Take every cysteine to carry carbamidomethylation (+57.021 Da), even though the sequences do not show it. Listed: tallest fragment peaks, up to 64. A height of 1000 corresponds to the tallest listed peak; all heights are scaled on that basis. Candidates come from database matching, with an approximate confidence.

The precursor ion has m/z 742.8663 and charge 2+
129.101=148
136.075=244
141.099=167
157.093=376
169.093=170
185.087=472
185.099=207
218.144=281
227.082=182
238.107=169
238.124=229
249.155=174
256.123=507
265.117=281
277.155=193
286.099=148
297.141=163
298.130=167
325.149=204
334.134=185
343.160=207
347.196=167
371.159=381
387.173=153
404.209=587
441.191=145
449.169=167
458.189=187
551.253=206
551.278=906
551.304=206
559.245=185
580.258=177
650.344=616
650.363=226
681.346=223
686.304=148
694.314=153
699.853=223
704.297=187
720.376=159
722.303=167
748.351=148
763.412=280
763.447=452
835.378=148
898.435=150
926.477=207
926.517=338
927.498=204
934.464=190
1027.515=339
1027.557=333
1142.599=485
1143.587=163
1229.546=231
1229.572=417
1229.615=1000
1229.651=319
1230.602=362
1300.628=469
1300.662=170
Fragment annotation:
* 129.101 = y1-H2O
* 136.075 = immonium Y
* 238.124 = b3-H2O
* 325.149 = b4-H2O
* 343.160 = b4
* 347.196 = y3
* 371.159 = internal-PASD
* 404.209 = y4
* 458.189 = b5
* 551.278 = y5
* 559.245 = b6
* 650.344 = y6
* 704.297 = b7-H2O
* 722.303 = b7
* 763.447 = y7
* 835.378 = b8
* 926.517 = y8
* 934.464 = b9
* 1027.557 = y9
* 1142.599 = y10
* 1229.615 = y11
* 1300.628 = y12
Top candidate: SPASDTYIVFGEAK (confident, 98%)
Molecular formula: C67H101N15O23
Matched intensity: 46%
Protein match: Nascent polypeptide-associated complex subunit alpha (NACA, Q13765)
Location: 114-127
Species: Homo sapiens
Neutral mass: 1483.718 Da
Order not fixed by the main ion series: S1-P2, E12-K14

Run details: The sample under study is from Homo sapiens. Experimental condition: strain: 201B7 induced pluripotent stem cell line (passage 32); material: cell lysate tryptic digest. Enzyme: trypsin. MS instrument: TripleTOF 5600.